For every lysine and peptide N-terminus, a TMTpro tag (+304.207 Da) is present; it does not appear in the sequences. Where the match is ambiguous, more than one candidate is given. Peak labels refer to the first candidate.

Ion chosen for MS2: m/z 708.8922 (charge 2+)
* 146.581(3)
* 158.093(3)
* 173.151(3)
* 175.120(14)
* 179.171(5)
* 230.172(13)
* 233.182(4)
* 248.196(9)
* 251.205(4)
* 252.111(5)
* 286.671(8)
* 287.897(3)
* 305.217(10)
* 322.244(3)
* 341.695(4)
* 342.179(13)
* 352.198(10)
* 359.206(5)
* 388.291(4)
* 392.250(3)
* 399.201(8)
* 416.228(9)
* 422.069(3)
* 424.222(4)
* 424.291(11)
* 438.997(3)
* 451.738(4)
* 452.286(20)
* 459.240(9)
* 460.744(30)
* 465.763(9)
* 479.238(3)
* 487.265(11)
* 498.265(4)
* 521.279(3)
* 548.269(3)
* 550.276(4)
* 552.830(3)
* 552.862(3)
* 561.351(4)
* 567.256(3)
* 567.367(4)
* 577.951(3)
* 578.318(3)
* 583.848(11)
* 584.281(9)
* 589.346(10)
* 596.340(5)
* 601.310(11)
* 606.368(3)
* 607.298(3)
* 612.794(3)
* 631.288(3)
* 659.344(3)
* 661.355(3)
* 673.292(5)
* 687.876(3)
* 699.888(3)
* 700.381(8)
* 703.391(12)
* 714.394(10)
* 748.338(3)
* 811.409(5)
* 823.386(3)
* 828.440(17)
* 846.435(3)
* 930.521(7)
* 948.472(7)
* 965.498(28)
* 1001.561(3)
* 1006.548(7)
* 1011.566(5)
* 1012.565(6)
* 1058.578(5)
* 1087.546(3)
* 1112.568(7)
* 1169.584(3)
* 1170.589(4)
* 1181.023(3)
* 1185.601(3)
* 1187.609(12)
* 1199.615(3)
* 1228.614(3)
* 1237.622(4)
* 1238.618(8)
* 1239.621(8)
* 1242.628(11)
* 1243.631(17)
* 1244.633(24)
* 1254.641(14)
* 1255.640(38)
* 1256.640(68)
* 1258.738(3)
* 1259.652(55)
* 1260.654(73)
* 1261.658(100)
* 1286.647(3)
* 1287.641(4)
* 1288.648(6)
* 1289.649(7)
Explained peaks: [(175.12, "y1 +R"), (359.21, "y3 +PS"), (416.23, "y4 +G"), (487.27, "y5 +A"), (601.31, "y6 +N"), (714.39, "y7 +L"), (828.44, "y8 +N"), (965.50, "y9 +H"), (452.29, "b1 +F"), (589.35, "b2 +H"), (703.39, "b3 +N"), (930.52, "b5 +LN"), (465.76, "b5^2+"), (1001.56, "b6 +A"), (1058.58, "b7 +G"), (578.32, "b8^2+ +P"), (158.09, "y1-NH3"), (342.18, "y3-NH3"), (399.20, "y4-NH3"), (584.28, "y6-NH3"), (811.41, "y8-NH3"), (948.47, "y9-NH3"), (521.28, "b7-NH3^2+"), (424.29, "a1"), (561.35, "a2"), (699.89, "p-H2O^2+"), (700.38, "p-NH3^2+"), (479.24, "int(HNLN)"), (305.22, "intact tag")]
Suggested sequence: FHNLNAGPSR (99%)
PTMs: only the fixed ones
Theoretical neutral mass: 1415.7594 Da
Matched intensity: 27%
Bond coverage: 9 of 9
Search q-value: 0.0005
Organism: Mus musculus
Residues the ladder does not order: none

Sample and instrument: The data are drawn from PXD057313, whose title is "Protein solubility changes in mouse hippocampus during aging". The sample was taken from Mus musculus. The sample: run type: fraction series; material: hippocampus; fraction: 6. The proteins were cleaved with trypsin. Fragmentation was carried out by HCD, with Orbitrap Exploris 480 as the instrument.